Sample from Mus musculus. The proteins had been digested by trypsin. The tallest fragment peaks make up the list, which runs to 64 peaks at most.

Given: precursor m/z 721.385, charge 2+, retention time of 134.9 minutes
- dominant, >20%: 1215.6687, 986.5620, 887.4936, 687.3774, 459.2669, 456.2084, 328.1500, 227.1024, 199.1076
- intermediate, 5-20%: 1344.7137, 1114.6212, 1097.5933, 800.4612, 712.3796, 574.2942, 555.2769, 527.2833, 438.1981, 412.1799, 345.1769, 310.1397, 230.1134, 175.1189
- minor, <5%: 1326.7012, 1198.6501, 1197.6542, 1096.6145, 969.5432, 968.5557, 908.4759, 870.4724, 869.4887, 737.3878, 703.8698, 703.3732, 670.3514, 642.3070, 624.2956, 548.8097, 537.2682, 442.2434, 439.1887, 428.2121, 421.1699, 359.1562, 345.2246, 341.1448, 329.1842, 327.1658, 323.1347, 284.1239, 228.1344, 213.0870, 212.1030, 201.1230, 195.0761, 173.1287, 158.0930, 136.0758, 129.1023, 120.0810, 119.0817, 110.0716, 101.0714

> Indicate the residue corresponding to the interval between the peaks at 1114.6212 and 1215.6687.
The interval measures 101.0475 and matches threonine (T), residue mass 101.0477.

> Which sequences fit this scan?
PETQVSILDNGLR
Assignment confidence: secure

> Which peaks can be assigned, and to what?
y1: 175.12
y3: 345.22
y4: 459.27
y5: 574.29
y6: 687.38
y7: 800.46
y8: 887.49
y9: 986.56
y10: 1114.62
y11: 1215.67
y12: 1344.71
b2: 227.10
b3: 328.15
b4: 456.21
b5: 555.28
b6: 642.31
y1-NH3: 158.09
y4-NH3: 442.24
y6-NH3: 670.35
y8-H2O: 869.49
y8-NH3: 870.47
y9-H2O: 968.56
y9-NH3: 969.54
y10-H2O: 1096.61
y10-NH3: 1097.59
y10-H2O^2: 548.81
y11-H2O: 1197.65
y11-NH3: 1198.65
y12-H2O: 1326.70
b3-H2O: 310.14
b4-H2O: 438.20
b5-H2O: 537.27
b6-H2O: 624.30
b7-H2O: 737.39
a2: 199.11
a4: 428.21
a5: 527.28
p-H2O^2: 712.38
SI-CO internal: 173.13
SI internal: 201.12
TQ-H2O internal: 212.10
QV internal: 228.13
TQ internal: 230.11
TQV internal: 329.18
ETQ-H2O internal: 341.14
ETQ internal: 359.16
imm. Q: 101.07

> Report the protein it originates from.
Cytochrome b-c1 complex subunit 1, mitochondrial (Uqcrc1, Q9CZ13), residues 46 to 58.